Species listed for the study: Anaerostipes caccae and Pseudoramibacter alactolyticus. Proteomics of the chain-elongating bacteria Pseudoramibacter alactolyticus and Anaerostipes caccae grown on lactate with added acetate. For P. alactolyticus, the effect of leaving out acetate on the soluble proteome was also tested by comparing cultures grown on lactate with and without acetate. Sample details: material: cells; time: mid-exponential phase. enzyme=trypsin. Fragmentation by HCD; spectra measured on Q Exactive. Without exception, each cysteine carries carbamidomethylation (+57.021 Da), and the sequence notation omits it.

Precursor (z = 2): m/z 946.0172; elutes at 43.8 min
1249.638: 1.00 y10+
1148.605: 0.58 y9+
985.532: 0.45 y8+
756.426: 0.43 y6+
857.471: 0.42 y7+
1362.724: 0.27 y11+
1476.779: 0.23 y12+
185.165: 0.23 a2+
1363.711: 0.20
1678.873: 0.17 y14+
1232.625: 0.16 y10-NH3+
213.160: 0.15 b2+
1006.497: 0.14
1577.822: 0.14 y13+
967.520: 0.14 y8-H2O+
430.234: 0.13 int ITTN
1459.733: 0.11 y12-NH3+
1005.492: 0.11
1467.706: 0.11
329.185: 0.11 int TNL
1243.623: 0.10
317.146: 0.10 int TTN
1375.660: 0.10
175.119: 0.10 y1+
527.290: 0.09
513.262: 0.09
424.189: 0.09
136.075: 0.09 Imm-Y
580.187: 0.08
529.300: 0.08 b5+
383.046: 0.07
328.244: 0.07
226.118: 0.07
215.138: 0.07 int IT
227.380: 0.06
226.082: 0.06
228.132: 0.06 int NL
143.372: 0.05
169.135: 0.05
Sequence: VITTNLTYQTPELLER (99%)
PTMs: none; Chemical formula: C84H139N21O28; Calculated monoisotopic mass: 1890.0098 Da; Precursor error: +5.3 ppm; Explained intensity: 77%; Bond coverage: 10 of 15; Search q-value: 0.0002; Organism: Anaerostipes caccae; Measured neutral mass: 1890.020 Da; Order taken from the database: V1-I2, P11-E15